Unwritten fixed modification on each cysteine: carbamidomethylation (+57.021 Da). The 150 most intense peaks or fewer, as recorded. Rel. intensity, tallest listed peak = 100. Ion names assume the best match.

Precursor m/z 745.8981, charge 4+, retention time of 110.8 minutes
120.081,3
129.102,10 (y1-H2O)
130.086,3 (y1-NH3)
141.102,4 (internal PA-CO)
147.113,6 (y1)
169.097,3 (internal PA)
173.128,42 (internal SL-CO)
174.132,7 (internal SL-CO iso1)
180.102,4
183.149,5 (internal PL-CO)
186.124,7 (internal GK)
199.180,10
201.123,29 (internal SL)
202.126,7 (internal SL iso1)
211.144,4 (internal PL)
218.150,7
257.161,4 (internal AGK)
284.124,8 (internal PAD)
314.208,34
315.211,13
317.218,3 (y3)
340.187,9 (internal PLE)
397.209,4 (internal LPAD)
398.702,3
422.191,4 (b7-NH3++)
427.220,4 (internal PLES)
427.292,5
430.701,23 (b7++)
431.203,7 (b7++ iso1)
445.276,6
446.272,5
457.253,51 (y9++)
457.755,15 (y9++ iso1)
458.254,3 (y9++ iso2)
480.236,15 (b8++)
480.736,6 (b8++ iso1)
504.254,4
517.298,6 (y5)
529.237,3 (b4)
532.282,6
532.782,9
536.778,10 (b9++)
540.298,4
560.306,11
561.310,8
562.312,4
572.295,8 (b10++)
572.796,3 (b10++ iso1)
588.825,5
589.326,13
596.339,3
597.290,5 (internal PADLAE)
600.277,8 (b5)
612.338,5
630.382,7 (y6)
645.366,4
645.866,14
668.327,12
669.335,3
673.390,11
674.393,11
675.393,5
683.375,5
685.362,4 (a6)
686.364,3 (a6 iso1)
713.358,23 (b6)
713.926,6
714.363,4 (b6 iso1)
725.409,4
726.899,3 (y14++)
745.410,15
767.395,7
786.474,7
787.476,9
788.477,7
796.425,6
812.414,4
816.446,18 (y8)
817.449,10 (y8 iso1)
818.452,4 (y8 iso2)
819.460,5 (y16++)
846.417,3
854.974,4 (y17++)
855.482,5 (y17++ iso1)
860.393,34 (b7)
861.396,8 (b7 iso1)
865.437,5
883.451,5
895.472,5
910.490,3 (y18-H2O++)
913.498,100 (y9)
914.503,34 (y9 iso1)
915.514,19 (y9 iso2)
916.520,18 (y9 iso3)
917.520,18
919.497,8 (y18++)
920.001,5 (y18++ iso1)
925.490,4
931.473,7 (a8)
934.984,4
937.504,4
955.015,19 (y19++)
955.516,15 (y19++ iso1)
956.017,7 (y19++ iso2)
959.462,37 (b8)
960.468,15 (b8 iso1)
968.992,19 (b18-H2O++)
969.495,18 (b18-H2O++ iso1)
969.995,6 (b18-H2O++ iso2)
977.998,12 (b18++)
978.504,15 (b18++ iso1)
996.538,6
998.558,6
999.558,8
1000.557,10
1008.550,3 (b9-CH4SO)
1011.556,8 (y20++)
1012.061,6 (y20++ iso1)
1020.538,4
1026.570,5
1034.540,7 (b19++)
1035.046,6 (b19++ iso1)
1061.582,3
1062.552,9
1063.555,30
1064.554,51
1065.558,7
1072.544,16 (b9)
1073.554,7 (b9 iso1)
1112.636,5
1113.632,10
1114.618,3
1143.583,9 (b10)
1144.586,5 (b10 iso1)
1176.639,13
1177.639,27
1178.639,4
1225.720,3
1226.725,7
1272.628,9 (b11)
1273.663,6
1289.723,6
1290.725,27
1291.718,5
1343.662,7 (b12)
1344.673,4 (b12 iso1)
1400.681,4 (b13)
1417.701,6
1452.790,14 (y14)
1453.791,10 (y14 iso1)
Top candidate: NREEALM[+15.9949]VLAEAGKPLESLPADLAEAVK
Est. probability: 98%
Theoretical neutral mass: 2979.5587 Da
Matched intensity: 61%
Cleavages seen: 18 of 27
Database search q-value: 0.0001

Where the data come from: Organism of origin: Lathyrus oleraceus. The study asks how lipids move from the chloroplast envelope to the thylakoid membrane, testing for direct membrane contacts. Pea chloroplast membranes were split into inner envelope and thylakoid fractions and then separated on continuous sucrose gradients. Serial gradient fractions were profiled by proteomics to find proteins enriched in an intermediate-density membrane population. The peptides result from digestion with trypsin. The peptides were measured on Orbitrap Eclipse.